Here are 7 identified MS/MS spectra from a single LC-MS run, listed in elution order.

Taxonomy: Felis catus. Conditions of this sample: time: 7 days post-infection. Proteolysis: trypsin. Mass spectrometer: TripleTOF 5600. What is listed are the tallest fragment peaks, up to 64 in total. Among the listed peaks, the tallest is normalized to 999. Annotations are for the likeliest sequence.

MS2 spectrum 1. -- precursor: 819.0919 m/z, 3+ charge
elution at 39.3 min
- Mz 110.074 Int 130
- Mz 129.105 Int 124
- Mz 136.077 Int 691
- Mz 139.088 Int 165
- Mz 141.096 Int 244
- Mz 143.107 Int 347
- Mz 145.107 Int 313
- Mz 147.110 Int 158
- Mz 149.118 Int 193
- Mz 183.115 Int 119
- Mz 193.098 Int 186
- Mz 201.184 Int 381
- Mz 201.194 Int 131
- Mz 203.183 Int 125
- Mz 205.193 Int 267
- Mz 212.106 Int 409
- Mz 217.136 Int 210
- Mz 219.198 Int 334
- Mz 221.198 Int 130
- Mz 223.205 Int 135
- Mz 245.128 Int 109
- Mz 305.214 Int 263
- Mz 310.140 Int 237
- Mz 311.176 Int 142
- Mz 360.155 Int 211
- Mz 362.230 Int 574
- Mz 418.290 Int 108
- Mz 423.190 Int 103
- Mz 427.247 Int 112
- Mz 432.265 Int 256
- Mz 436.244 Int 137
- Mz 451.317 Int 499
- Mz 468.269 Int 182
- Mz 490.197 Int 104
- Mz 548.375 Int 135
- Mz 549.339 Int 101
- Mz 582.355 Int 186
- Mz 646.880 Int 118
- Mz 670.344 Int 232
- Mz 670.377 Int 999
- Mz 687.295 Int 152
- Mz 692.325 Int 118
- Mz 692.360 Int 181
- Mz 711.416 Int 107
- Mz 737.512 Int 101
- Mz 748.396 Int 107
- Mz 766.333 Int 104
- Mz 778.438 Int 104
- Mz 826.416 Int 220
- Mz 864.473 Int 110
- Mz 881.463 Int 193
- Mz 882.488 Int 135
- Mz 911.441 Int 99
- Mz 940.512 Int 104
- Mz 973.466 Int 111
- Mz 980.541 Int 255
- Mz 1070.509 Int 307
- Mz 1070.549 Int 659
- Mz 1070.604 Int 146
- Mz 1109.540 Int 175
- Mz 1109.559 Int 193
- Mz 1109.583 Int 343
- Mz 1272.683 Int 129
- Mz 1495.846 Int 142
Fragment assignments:
mz,ion
451.317,y1
582.355,y2
826.416,y4
1070.549,y6
362.230,b1
670.377,b4
881.463,b6
980.541,b7
1109.583,b8
360.155,internal PFD
136.077,Imm-Y
Sequences that fit:
  (+304.21)-GPPNPNVEYIPFDEMK(+304.21) (99%)
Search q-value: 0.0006 | Observed mass: 2454.254 Da

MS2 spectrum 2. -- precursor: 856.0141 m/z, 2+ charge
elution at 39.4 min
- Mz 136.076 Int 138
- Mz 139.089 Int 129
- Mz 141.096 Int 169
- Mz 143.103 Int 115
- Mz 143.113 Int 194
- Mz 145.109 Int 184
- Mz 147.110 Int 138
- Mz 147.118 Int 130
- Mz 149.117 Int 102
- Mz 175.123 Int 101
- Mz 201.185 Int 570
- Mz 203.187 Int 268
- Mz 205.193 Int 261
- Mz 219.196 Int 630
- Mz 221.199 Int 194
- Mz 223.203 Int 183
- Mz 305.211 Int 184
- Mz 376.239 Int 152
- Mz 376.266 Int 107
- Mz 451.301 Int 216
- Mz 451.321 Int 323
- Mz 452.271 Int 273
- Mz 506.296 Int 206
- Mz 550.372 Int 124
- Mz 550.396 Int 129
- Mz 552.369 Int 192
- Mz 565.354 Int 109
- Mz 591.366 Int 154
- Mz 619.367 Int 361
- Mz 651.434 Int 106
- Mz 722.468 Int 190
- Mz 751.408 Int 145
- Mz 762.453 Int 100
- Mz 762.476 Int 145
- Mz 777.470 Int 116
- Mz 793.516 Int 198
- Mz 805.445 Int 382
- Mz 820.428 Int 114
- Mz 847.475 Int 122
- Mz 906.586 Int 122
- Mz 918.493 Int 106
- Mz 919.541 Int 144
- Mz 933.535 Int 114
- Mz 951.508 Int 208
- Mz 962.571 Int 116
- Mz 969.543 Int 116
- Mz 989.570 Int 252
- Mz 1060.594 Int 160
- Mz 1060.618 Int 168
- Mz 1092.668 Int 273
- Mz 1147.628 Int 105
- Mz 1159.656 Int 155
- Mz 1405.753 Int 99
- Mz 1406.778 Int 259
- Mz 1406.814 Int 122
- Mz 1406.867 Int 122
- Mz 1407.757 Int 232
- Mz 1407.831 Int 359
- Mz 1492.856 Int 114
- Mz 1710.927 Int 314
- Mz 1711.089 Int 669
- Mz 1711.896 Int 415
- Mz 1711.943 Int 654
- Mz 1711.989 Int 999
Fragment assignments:
mz,ion
451.321,y1
552.369,y2
651.434,y3
722.468,y4
793.516,y5
906.586,y6
1092.668,y7
506.296,b2
619.367,b3
805.445,b4
989.570,b6
1060.618,b7
1159.656,b8
591.366,a3
305.211,cleaved tag
Sequences that fit:
  (+304.21)-SNIWLAAVTK(+304.21) (99%)
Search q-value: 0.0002 | Observed mass: 1710.014 Da

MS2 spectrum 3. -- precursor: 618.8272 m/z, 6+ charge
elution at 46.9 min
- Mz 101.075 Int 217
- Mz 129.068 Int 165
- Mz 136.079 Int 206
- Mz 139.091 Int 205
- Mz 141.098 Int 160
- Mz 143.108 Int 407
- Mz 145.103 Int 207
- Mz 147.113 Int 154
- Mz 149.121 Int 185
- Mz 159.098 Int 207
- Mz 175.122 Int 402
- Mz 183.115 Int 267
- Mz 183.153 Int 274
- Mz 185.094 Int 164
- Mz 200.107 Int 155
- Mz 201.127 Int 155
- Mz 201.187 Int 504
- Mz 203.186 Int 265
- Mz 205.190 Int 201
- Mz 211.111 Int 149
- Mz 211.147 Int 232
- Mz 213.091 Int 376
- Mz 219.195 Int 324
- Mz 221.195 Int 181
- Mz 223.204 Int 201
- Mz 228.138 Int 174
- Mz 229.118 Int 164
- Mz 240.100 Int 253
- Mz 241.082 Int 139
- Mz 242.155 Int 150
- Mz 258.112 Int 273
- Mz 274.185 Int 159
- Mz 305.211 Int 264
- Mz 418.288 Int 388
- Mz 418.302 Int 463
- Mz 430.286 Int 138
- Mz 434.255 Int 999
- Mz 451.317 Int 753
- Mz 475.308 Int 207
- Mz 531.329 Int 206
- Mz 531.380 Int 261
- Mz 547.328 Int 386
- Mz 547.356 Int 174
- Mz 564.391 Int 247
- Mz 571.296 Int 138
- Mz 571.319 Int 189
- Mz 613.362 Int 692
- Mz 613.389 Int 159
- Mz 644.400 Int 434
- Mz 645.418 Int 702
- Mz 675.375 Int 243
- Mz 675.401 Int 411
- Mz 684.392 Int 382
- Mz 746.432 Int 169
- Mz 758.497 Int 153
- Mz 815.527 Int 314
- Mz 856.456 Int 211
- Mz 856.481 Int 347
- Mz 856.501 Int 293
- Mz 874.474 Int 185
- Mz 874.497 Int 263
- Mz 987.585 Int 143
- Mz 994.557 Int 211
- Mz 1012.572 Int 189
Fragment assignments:
mz,ion
175.122,y1
531.329,y5
644.400,y6
856.481,y8
434.255,b1
675.401,b3
746.432,b4
874.497,b5
987.585,b6
Sequences that fit:
  (+304.21)-ELQAQLQEQQVQVEMDMSK(+304.21)PDLTAALR (90%)
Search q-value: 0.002 | Observed mass: 3706.920 Da

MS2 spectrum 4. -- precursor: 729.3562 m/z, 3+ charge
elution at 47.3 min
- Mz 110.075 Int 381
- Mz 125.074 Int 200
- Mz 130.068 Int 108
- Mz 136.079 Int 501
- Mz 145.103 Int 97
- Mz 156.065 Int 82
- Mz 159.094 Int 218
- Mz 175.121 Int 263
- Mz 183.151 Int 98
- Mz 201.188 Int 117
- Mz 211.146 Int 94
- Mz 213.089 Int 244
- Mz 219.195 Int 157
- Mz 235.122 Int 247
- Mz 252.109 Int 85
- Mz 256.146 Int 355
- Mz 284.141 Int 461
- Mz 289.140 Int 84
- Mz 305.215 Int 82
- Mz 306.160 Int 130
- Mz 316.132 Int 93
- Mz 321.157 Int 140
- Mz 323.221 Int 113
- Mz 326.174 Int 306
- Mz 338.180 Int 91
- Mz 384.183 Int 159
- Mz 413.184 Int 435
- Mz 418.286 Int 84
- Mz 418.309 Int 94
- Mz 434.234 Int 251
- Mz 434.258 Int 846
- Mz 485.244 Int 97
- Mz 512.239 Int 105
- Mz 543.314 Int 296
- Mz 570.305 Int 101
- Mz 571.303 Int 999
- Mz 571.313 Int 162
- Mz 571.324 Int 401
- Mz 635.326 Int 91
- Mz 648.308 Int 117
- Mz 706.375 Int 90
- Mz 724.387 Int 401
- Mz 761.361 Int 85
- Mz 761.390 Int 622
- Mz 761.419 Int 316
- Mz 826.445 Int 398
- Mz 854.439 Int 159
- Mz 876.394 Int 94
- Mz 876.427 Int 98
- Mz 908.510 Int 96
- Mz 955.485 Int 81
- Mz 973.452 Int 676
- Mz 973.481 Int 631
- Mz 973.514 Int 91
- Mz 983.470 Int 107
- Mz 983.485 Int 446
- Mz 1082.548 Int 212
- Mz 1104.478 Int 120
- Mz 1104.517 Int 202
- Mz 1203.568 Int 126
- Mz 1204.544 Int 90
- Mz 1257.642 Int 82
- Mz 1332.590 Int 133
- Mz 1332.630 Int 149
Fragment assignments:
mz,ion
175.121,y1
338.180,y2
485.244,y3
648.308,y4
761.390,y5
876.427,y6
973.481,y7
1104.517,y8
1203.568,y9
1332.630,y10
434.258,b1
571.313,b2
854.439,b4
983.485,b5
1082.548,b6
321.157,y2-NH3
955.485,y7-H2O
543.314,a2
826.445,a4
159.094,Imm-W
Sequences that fit:
  (+304.21)-EHPWEVMPDLYFYR (99%)
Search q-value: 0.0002 | Observed mass: 2185.047 Da

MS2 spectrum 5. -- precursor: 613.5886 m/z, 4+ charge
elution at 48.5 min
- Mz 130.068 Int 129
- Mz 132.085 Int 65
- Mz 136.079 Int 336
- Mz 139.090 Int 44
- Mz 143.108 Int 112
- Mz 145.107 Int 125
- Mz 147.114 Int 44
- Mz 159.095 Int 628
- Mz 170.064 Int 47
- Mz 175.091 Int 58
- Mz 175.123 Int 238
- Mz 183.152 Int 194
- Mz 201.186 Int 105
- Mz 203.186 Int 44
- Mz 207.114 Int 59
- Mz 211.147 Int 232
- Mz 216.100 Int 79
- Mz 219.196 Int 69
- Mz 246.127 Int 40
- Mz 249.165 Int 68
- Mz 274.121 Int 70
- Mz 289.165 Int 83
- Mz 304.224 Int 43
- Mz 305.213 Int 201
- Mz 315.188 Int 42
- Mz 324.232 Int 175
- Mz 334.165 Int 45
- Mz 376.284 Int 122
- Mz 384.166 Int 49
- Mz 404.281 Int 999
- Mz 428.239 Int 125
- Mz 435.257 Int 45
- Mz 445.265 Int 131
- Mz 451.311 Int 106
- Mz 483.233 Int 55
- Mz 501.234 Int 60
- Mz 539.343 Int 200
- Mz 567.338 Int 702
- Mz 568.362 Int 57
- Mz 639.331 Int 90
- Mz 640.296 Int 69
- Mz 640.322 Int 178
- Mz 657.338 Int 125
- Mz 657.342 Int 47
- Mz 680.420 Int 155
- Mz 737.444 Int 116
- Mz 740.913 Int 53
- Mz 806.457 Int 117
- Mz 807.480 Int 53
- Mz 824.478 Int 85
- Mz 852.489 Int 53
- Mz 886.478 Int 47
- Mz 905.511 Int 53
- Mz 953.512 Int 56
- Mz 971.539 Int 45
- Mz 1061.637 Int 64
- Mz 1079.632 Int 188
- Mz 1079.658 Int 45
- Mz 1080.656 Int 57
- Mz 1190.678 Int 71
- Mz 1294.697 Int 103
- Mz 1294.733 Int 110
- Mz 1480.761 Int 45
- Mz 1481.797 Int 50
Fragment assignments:
mz,ion
445.265,y3
657.342,y5
435.257,y7 2+
1079.632,y9
1294.733,y11
740.913,y12 2+
886.478,y15 2+
404.281,b1
567.338,b2
680.420,b3
737.444,b4
824.478,b5
971.539,b6
428.239,y3-NH3
639.331,y5-H2O
640.322,y5-NH3
1061.637,y9-H2O
1190.678,y10-NH3
806.457,b5-H2O
376.284,a1
539.343,a2
216.100,internal SQ
274.121,internal WS
483.233,internal PDNR
305.213,cleaved tag
Sequences that fit:
  (+304.21)-VYIGSFWSQPLLVPDNRR (99%)
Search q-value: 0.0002 | Observed mass: 2450.325 Da

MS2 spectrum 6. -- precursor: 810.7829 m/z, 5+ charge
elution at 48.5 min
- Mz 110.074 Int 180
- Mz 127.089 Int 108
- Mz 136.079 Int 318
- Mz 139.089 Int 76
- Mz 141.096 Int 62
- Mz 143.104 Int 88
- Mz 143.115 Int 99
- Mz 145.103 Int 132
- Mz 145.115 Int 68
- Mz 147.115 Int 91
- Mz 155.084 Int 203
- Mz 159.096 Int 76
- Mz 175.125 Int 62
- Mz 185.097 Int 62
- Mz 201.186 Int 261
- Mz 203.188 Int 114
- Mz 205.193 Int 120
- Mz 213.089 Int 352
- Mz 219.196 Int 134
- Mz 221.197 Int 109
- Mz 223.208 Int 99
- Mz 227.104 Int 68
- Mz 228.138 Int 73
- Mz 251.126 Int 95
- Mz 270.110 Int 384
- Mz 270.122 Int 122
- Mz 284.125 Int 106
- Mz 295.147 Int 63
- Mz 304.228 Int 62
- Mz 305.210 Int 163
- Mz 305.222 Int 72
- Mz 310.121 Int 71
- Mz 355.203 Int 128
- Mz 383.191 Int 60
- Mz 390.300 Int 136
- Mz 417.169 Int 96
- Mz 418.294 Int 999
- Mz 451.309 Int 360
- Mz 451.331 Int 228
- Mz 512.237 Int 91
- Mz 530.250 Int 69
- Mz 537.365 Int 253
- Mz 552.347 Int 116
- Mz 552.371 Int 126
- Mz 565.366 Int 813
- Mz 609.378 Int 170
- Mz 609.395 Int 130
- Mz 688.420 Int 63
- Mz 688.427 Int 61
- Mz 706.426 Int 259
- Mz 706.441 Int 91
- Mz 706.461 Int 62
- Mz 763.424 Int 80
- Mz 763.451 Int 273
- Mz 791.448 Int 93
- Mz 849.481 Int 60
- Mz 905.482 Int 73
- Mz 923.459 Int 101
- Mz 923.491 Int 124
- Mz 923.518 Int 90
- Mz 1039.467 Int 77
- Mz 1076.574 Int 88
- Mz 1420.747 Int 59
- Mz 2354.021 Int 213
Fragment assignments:
mz,ion
552.371,y2
609.395,y3
706.441,y4
763.451,y5
923.491,y6
418.294,b1
565.366,b2
791.448,b4
1076.574,b7
1420.747,b10
2354.021,b18
688.427,y4-H2O
905.482,y6-H2O
390.300,a1
537.365,a2
270.110,internal GPD
284.125,internal PEG
383.191,internal GPDI
512.237,internal PEGLD
110.074,Imm-H
305.210,cleaved tag
Sequences that fit:
  (+304.21)-LFPEGLDQTDMHGDSEYNIMFGPDIC(+57.02)GPGTK(+304.21) (90%)
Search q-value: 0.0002 | Observed mass: 4048.878 Da

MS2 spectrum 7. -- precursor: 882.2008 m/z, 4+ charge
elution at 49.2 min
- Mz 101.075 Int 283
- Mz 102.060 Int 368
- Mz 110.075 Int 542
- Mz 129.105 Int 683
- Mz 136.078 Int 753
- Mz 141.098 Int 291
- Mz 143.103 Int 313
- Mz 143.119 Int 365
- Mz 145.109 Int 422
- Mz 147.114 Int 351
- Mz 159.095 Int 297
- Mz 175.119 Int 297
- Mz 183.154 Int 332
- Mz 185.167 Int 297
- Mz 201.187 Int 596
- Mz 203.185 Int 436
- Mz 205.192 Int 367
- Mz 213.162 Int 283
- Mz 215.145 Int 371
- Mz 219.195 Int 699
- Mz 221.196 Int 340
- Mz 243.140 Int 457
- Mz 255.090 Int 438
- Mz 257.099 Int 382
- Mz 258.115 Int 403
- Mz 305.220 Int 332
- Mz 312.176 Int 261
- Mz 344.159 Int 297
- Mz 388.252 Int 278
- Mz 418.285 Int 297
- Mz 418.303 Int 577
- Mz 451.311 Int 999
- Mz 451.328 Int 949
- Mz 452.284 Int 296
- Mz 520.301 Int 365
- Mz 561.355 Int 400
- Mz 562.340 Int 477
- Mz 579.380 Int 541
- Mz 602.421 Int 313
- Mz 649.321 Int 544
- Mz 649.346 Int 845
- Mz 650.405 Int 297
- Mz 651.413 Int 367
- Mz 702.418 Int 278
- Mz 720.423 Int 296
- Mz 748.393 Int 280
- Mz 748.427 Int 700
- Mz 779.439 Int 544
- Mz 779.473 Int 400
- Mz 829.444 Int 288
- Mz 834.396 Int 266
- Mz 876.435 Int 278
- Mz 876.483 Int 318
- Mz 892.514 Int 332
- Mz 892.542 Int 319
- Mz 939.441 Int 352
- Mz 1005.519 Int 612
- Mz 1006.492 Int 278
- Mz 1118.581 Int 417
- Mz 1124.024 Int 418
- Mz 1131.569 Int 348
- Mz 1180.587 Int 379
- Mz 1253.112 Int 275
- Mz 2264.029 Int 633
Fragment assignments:
mz,ion
451.311,y1
579.380,y2
650.405,y3
892.542,y5
520.301,b2
649.346,b3
748.427,b4
876.483,b5
1005.519,b6
1118.581,b7
1253.112,b19 2+
562.340,y2-NH3
1131.569,y17-H2O 2+
1124.024,b17-NH3 2+
1180.587,b18-NH3 2+
720.423,a4
Sequences that fit:
  (+304.21)-TNEVQELQNDLDRETSSLQELEAQK(+304.21) (90%)
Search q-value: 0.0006 | Observed mass: 3524.774 Da